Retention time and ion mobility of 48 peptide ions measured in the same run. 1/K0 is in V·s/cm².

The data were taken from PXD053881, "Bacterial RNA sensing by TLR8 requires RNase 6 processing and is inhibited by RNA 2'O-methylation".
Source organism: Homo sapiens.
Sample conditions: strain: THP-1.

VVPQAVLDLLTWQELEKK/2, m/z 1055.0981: 87.2 min, 1/K0 1.312
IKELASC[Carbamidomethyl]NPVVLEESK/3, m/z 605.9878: 40.9 min, 1/K0 0.854
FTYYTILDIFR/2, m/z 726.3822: 92.1 min, 1/K0 1.011
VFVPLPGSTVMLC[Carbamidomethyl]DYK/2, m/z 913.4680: 81.1 min, 1/K0 1.135
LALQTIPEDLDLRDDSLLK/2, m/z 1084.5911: 82.4 min, 1/K0 1.315
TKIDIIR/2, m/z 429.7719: 17.7 min, 1/K0 0.792
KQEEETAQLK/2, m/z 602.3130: 9.3 min, 1/K0 0.904
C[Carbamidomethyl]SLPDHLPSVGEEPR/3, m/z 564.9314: 46.6 min, 1/K0 0.820
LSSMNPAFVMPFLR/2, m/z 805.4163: 87.1 min, 1/K0 1.065
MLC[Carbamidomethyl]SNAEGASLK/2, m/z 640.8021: 21.5 min, 1/K0 0.940
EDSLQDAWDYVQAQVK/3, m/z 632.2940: 85.7 min, 1/K0 0.854
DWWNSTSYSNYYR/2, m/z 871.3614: 72.0 min, 1/K0 1.056
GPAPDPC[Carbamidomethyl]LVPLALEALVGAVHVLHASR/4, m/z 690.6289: 95.2 min, 1/K0 0.963
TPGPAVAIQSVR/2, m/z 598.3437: 75.5 min, 1/K0 0.911
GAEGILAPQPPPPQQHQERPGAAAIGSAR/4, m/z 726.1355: 37.5 min, 1/K0 0.874
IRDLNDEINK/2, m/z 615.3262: 16.0 min, 1/K0 0.925
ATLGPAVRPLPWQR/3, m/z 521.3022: 55.2 min, 1/K0 0.809
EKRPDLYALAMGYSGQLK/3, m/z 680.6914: 68.8 min, 1/K0 0.891
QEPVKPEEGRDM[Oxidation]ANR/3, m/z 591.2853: 6.5 min, 1/K0 0.863
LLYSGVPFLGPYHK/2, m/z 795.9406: 71.9 min, 1/K0 1.084
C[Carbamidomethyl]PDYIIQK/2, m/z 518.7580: 23.9 min, 1/K0 0.829
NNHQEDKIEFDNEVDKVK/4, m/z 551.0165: 25.8 min, 1/K0 0.838
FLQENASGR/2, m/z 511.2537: 11.7 min, 1/K0 0.838
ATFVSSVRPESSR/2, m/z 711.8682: 18.7 min, 1/K0 1.004
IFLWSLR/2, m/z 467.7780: 76.1 min, 1/K0 0.837
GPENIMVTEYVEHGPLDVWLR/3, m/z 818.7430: 87.6 min, 1/K0 0.937
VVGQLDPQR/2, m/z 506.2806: 15.5 min, 1/K0 0.831
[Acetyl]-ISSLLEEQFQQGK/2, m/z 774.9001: 75.9 min, 1/K0 1.029
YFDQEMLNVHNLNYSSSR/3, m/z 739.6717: 63.7 min, 1/K0 0.902
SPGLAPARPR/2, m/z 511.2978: 8.4 min, 1/K0 0.866
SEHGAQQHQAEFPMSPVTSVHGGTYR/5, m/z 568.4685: 34.5 min, 1/K0 0.890
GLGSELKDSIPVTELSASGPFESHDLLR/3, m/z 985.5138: 79.6 min, 1/K0 1.071
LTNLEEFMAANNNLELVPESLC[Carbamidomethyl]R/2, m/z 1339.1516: 88.4 min, 1/K0 1.355
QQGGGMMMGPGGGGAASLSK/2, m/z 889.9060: 37.6 min, 1/K0 1.076
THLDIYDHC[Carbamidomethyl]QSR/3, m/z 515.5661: 13.4 min, 1/K0 0.794
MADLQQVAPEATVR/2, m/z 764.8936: 47.1 min, 1/K0 1.009
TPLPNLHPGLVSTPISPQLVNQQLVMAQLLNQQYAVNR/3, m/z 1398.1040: 89.2 min, 1/K0 1.205
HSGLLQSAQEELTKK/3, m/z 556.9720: 37.1 min, 1/K0 0.878
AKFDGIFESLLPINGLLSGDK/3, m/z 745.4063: 91.6 min, 1/K0 0.912
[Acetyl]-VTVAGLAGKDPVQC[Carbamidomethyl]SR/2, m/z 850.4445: 43.9 min, 1/K0 1.127
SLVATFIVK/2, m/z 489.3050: 61.9 min, 1/K0 0.838
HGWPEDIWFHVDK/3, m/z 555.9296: 68.7 min, 1/K0 0.837
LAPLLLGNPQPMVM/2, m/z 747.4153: 89.0 min, 1/K0 1.010
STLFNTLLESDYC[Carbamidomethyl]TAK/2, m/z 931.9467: 78.3 min, 1/K0 1.130
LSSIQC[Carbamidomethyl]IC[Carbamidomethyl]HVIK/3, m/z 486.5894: 44.3 min, 1/K0 0.772
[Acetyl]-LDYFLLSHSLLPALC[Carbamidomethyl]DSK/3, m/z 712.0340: 92.2 min, 1/K0 0.973
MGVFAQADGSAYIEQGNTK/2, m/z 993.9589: 57.0 min, 1/K0 1.146
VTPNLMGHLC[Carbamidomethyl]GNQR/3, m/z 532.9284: 34.2 min, 1/K0 0.782